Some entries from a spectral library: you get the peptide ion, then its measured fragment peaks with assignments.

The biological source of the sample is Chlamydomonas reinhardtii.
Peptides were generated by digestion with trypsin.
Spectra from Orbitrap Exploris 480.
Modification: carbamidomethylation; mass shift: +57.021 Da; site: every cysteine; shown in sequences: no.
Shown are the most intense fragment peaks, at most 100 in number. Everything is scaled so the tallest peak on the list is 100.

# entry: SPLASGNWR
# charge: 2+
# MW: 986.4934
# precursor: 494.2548
156.081: 1
157.098: 32 a2
157.134: 3 internal LA-CO
158.093: 2 y1-NH3
159.092: 5 Imm-W
169.077: 1
170.061: 1
175.091: 2
175.120: 10 y1
183.077: 1
183.114: 1
183.150: 13 internal PL-CO
185.093: 25 b2
185.129: 2 internal LA
187.087: 2
192.124: 2
199.181: 10
200.103: 4
201.087: 3
201.124: 2
203.085: 3
211.145: 8 internal PL
218.114: 1
227.176: 6
229.119: 1
235.120: 1
242.150: 2
243.134: 2
244.093: 2
248.161: 1
254.129: 4
272.139: 2
280.166: 7 b3-H2O
282.125: 2
282.182: 3 internal PLA
298.177: 14 b3
300.135: 3
304.162: 2
325.157: 1
341.219: 2 a4
344.172: 2 y2-NH3
351.205: 1 b4-H2O
356.218: 3
369.213: 5 b4
390.210: 4
441.220: 2
446.207: 1
446.699: 2
450.739: 14 y8 2+
458.216: 1 y3-NH3
461.247: 5
475.243: 1 y3
485.248: 2 p-H2O 2+
490.732: 2
521.247: 1
526.250: 2
532.269: 12 y4
533.284: 2
538.275: 15
573.289: 1
591.771: 1
601.284: 1 y5-H2O
602.270: 2 y5-NH3
619.296: 60 y5
631.353: 9
640.367: 2
641.349: 2
649.307: 3
658.378: 5
666.333: 6
671.331: 1
672.322: 4 y6-H2O
673.308: 3 y6-NH3
686.370: 1
690.333: 100 y6
742.384: 1
743.466: 1
760.396: 16
771.459: 2
781.361: 7
785.404: 2 y7-H2O
786.396: 2 y7-NH3
803.417: 60 y7
813.399: 2
873.479: 2
892.392: 1
900.469: 3 y8
909.423: 3
980.455: 4
988.437: 3
1051.492: 2
Est. probability: 0.99

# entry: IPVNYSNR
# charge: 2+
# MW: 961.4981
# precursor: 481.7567
158.093: 2 y1-NH3
159.092: 4
163.088: 1
169.061: 7
169.134: 43 internal PV-CO
170.061: 1
174.034: 7
174.056: 13
175.091: 11
175.120: 18 y1
183.077: 3
183.150: 9 a2
185.108: 3
187.087: 18
191.082: 6
197.129: 19 internal PV
200.103: 6
203.085: 10
211.145: 12 b2
214.120: 2 internal VN
224.104: 3
226.084: 3
227.068: 1
230.129: 13
235.120: 4
243.109: 1
244.094: 3
245.093: 2
258.124: 15
259.090: 5
261.974: 2
262.119: 10
269.641: 3
271.130: 4
274.123: 4
278.114: 1 internal NY
287.085: 2
289.162: 2 y2
297.120: 1
300.102: 3
304.162: 6
311.172: 7 internal PVN
315.131: 2
324.665: 1
325.158: 3
354.143: 2
358.125: 1
359.169: 2 y3-NH3
362.666: 1
375.150: 1
376.195: 9 y3
386.167: 1
402.182: 2
416.209: 2 y7-H2O 2+
416.701: 5 y7-NH3 2+
424.196: 1
425.215: 76 y7 2+
437.699: 3
438.195: 4
441.223: 5
446.209: 5
446.698: 6
455.217: 2
463.250: 1
473.212: 2
474.236: 1 internal PVNY
490.731: 7
491.241: 4
521.247: 5 y4-H2O
526.251: 6
538.274: 44
539.269: 21
540.283: 8
591.773: 3
592.281: 3
635.295: 1 y5-H2O
636.274: 7 y5-NH3
641.376: 2
648.325: 3
649.307: 5
653.301: 100 y5
664.271: 5
666.333: 15
731.349: 2
735.345: 3 y6-NH3
752.370: 65 y6
762.351: 2
763.344: 4
764.346: 4
780.377: 6
781.364: 23
832.400: 3 y7-NH3
849.422: 51 y7
891.415: 2
892.403: 6
909.426: 10
963.436: 1
979.473: 2
980.460: 10
1051.500: 3
Est. probability: 0.99